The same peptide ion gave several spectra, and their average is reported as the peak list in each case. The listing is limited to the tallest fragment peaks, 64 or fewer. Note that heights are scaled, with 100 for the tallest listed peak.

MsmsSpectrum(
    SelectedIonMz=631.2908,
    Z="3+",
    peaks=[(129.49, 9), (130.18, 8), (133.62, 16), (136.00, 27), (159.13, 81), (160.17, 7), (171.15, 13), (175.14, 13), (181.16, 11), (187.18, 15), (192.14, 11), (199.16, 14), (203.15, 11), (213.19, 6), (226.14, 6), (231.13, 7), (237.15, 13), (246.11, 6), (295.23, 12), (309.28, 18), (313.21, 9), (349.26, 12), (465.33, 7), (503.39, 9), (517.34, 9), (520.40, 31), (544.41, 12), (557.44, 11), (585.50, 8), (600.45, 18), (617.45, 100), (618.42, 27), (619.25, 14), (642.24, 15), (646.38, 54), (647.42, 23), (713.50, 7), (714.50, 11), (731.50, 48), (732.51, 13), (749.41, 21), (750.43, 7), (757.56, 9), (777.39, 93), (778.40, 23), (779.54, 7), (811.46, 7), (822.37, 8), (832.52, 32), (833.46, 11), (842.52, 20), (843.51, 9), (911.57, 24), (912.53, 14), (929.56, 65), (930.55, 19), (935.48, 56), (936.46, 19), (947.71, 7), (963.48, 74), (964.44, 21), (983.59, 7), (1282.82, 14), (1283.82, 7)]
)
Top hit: DRNMEMWPTNPPTFR
Conf.: secure
PTMs: none
Calculated mass: 1890.8505 Da
Backbone bonds with an ion: 9 of 14
Order not fixed by the main ion series: D1-M4, P12-F14
Assignments:
y1: 175.14
y4: 520.40
y5: 617.45
y5(2+): 309.28
y6: 731.50
y7: 832.52
y8: 929.56
y8(2+): 465.33
b4: 517.34
b5: 646.38
b6: 777.39
b7: 963.48
y4-NH3: 503.39
y5-NH3: 600.45
y6-H2O: 713.50
y6-NH3: 714.50
y8-H2O: 911.57
a6: 749.41
immonium W: 159.13
y5 13C: 618.42
b5 13C: 647.42
y6 13C: 732.51
b6 13C: 778.40
y7 13C: 833.46
y8-H2O 13C: 912.53
y8 13C: 930.55
b7 13C: 964.44

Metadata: Sample species: Zea mays. Peptide fragmentation: HCD. Fragment m/z values are accurate only to about 0.5.